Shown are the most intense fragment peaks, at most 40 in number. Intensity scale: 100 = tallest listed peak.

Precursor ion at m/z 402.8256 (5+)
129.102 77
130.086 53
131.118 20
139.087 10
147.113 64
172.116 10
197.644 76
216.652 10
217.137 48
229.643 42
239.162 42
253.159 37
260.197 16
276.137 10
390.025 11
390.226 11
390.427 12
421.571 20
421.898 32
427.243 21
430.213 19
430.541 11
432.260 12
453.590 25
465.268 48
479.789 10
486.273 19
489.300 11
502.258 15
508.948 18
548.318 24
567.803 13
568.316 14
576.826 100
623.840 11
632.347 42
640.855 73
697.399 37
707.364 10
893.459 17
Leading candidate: M(ox)KPLMLQGHERAITQIK (0.90) or MKPLM(ox)LQGHERAITQIK (0.05)
PTMs: oxidation on M1; Calculated mass: 2009.0914 Da; Mass error: +0.1 ppm; Protein match: Eukaryotic translation initiation factor 3 subunit I (LOC113494477, A0A7E5VK21); Protein positions: 1-17; Species: Trichoplusia ni; Neutral mass: 2009.092 Da
Peak identities, assuming the first:
| m/z | ion |
|---|---|
| 129.102 | y1-H2O |
| 130.086 | y1-NH3 |
| 147.113 | y1 |
| 260.197 | y2 |
| 276.137 | b2 |
| 390.025 | precursor-CH4SO 5+ |
| 390.226 | precursor-CH4SO 5+ 13C |
| 390.427 | precursor-CH4SO 5+ 13C2 |
| 430.213 | int MLQG |
| 465.268 | y12 3+ |
| 479.789 | y8 2+ |
| 486.273 | b4 |
| 489.300 | y4 |
| 508.948 | y13 3+ |
| 548.318 | y9 2+ |
| 568.316 | y10-NH3 2+ |
| 576.826 | y10 2+ |
| 632.347 | y11-NH3 2+ |
| 640.855 | y11 2+ |
| 697.399 | y12 2+ |

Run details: The sample analysed here came from Trichoplusia ni. Sample conditions: strain: High Five cells; material: purified recombinant human UBR4/KCMF1/CALM1 complex with copurified insect proteins; extract: HisTrap affinity and size-exclusion purification. Enzymatic digestion was performed using trypsin. Instrument: Orbitrap Exploris 480, HCD.